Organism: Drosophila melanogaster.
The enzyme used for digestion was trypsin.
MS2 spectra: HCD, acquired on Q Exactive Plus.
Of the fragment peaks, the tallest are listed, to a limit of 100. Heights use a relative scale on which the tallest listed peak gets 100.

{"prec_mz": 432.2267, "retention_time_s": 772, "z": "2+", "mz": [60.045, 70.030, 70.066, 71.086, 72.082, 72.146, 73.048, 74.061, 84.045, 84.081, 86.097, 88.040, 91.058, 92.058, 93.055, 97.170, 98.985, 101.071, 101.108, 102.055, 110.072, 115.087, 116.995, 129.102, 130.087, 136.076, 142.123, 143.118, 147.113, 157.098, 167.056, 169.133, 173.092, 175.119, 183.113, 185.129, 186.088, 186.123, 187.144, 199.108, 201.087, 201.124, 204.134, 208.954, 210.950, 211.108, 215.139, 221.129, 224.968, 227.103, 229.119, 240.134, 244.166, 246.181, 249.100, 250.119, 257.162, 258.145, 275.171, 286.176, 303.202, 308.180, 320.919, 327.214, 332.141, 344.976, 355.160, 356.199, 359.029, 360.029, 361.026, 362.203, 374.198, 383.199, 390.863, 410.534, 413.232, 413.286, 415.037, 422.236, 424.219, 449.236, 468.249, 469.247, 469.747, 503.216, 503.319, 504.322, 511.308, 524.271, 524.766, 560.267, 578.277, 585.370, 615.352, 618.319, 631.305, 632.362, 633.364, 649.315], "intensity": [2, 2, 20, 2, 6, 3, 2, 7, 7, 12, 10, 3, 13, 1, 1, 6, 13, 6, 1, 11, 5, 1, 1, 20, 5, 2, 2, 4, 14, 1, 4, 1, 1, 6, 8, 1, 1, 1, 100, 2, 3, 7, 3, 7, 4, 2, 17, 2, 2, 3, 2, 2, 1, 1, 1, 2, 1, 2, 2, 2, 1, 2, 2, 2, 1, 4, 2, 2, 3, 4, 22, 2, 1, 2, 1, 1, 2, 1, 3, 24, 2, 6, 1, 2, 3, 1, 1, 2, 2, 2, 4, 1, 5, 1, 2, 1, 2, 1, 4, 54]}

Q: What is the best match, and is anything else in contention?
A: TIAESSQK (prob. 0.99)

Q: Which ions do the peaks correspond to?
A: 60.045 (imm S), 74.061 (a1), 84.045 (imm E-H2O), 84.081 (imm K-NH3), 86.097 (imm L/I), 101.071 (imm Q), 101.108 (imm K), 102.055 (imm E), 129.102 (y1-H2O), 130.087 (y1-NH3), 147.113 (y1), 173.092 (int AE-CO), 185.129 (int IA), 187.144 (a2), 201.087 (int AE), 215.139 (b2), 257.162 (y2-H2O), 258.145 (y2-NH3), 275.171 (y2), 286.176 (b3), 362.203 (y3), 449.236 (y4), 560.267 (y5-H2O), 578.277 (y5), 631.305 (y6-H2O), 649.315 (y6)

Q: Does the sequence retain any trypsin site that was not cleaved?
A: There are none.

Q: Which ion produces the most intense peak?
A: It is a2 at m/z 187.144: the first 2 residues (TI), charge 1+, minus CO.

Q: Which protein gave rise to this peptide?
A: Insulin-degrading enzyme (Ide, P22817), residues 2 to 9.

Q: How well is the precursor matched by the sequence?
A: Expected m/z 432.2271; deviation -0.9 ppm.